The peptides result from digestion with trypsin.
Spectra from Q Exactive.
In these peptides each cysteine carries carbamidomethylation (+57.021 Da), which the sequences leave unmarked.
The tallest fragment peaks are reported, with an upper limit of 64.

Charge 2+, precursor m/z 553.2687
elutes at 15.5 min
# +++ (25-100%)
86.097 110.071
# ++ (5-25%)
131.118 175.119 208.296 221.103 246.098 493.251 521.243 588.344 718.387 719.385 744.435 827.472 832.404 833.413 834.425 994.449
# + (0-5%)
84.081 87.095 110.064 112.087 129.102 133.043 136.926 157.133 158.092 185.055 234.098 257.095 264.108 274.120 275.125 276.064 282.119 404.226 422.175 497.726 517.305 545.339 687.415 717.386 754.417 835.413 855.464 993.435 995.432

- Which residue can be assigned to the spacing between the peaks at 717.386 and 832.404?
  The gap equals 115.018 and corresponds to aspartate (D), which has a residue mass of 115.027.

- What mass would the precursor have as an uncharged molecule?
  1104.523 Da, where the mass equals 2 times (m/z − 1.00728).

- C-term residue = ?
  Arginine, symbol R.

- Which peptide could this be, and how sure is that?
  ICDGDELKR
Confidence in the match: 98%

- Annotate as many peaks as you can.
  175.12: y1, 545.34: y4, 717.39: y6, 832.40: y7, 274.12: b2, 158.09: y1-NH3, 84.08: immonium K-NH3, 86.10: immonium L/I, 112.09: immonium R-NH3, 133.04: immonium C(cam)